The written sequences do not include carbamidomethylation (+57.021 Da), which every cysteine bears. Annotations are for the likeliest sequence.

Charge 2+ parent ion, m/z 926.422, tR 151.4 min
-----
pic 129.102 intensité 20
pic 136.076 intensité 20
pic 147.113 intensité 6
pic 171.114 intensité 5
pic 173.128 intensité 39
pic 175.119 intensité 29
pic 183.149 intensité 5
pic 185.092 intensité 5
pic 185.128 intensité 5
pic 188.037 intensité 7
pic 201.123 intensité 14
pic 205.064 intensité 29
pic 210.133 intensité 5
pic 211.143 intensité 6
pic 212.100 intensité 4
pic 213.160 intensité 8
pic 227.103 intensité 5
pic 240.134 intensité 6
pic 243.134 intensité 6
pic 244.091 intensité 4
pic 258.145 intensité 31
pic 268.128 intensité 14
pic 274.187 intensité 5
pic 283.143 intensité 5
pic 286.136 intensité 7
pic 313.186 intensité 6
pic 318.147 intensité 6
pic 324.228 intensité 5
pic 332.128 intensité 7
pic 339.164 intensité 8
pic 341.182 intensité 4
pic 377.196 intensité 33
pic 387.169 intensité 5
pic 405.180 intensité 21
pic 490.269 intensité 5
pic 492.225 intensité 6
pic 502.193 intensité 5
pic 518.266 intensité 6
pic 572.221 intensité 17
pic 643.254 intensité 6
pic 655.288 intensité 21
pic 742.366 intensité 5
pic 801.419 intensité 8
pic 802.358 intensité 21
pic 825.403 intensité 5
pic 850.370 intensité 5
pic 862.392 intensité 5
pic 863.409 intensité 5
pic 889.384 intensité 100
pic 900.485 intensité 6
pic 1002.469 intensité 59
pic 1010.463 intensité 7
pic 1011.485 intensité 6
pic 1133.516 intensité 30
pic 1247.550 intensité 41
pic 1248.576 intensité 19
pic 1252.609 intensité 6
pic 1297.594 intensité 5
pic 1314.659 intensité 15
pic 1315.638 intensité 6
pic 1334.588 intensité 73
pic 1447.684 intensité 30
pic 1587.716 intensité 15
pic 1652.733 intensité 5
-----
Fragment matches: 175.12 y1 +R, 377.20 y3 +MA, 492.23 y4 +D, 655.29 y5 +Y, 802.36 y6 +F, 889.38 y7 +S, 1002.47 y8 +I, 1133.52 y9 +M, 1247.55 y10 +N, 1334.59 y11 +S, 1447.68 y12 +L, 201.12 b2 +TV, 258.15 b3 +G, 405.18 b4 +M[Oxidation], 518.27 b5 +L, 850.37 b8 +SNM, 240.13 b3-18, 341.18 b4-64, 387.17 b4-18, 173.13 a2, 490.27 a5, 205.06 int. GM[Oxidation], 318.15 int. GM[Oxidation]L, 136.08 imm. Y
Top candidate: TVGM[Oxidation]LSNMISFYDMAR - 0.99
PTMs: oxidation on M4 | Chemical formula: C79H126N20O25S3 | Matched intensity: 68% | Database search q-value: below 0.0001 | Measured neutral mass: 1850.829 Da | Order not shown by the fragments: T1-V2, M14-A15

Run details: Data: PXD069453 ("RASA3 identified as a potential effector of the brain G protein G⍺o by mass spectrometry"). The sample was prepared from Mus musculus. Conditions of this sample: material: whole brain lysate immunoprecipitate; treatment: anti-Gαo IP, GTPγS; dose: 100 µM nucleotide; extract: gel plug in-gel tryptic digest. Proteins were proteolysed with trypsin. Instrument used: Q Exactive Plus.